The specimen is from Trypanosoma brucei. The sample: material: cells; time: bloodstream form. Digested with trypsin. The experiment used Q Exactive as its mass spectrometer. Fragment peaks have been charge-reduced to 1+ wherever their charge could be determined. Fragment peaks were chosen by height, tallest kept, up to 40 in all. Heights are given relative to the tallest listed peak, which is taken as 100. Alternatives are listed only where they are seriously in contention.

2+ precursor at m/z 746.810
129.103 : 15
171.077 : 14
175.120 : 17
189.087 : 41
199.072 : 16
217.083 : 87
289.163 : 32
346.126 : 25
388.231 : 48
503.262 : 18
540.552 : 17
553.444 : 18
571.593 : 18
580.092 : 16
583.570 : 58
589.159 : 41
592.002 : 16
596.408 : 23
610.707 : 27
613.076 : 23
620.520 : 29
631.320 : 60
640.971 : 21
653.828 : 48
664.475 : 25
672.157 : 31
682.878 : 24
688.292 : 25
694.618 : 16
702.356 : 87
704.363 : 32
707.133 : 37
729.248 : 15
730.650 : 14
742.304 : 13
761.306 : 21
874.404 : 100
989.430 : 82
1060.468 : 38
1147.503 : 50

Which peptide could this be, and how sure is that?
* SEESADGDAGADVGGR (0.99)

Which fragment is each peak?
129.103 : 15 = ?
171.077 : 14 = ?
175.120 : 17 = y1
189.087 : 41 = a2
199.072 : 16 = b2-H2O
217.083 : 87 = b2
289.163 : 32 = y3
346.126 : 25 = b3
388.231 : 48 = y4
503.262 : 18 = y5
540.552 : 17 = ?
553.444 : 18 = ?
571.593 : 18 = ?
580.092 : 16 = ?
583.570 : 58 = ?
589.159 : 41 = ?
592.002 : 16 = ?
596.408 : 23 = ?
610.707 : 27 = ?
613.076 : 23 = ?
620.520 : 29 = ?
631.320 : 60 = y7
640.971 : 21 = ?
653.828 : 48 = ?
664.475 : 25 = ?
672.157 : 31 = ?
682.878 : 24 = ?
688.292 : 25 = ?
694.618 : 16 = ?
702.356 : 87 = y8
704.363 : 32 = ?
707.133 : 37 = ?
729.248 : 15 = ?
730.650 : 14 = ?
742.304 : 13 = ?
761.306 : 21 = ?
874.404 : 100 = y10
989.430 : 82 = y11
1060.468 : 38 = y12
1147.503 : 50 = y13

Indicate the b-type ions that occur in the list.
b2 and b3.

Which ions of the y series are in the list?
y1, y3, y4, y5, y7, y8, y10, y11, y12 and y13.

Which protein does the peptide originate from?
Leucine-rich repeat protein (LRRP) (Tb11.02.4230, Q385D2), residues 845 to 860.

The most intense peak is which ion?
m/z 874.404, ion y10, the last 10 residues (GDAGADVGGR), charge 1+.